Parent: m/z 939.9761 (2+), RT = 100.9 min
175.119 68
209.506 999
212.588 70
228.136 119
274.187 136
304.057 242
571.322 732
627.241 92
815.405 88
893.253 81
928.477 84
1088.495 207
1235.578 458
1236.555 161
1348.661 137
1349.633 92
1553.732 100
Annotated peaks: 175.119 is y1 +R, 274.187 is y2 +V, 571.322 is y5 +PAE, 928.477 is y8 +IED, 1235.578 is y10 +FC[Carbamidomethyl], 1348.661 is y11 +I, 228.136 is b2 +LN
Potential peptides:
- LNVGFIFC[Carbamidomethyl]IEDPAEVR	99%
Molecular formula: C85H131N21O25S
Theoretical neutral mass: 1877.9346 Da
Mass error: +1.6 ppm
Intensity explained: 45%
Bond coverage: 7 of 15
From protein: 60S acidic ribosomal protein P0 (RPP0, A0A125YFP1)
Protein's organism: Toxoplasma gondii
Precursor neutral mass: 1877.938 Da
Residues whose order the peaks leave open: L1-N2, V3-F5, F7-C8, I9-D11, P12-E14

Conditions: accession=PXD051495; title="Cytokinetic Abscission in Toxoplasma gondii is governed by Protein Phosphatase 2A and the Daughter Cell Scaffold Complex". Species: Toxoplasma gondii. Protease used: trypsin. Data acquired on Q Exactive HF.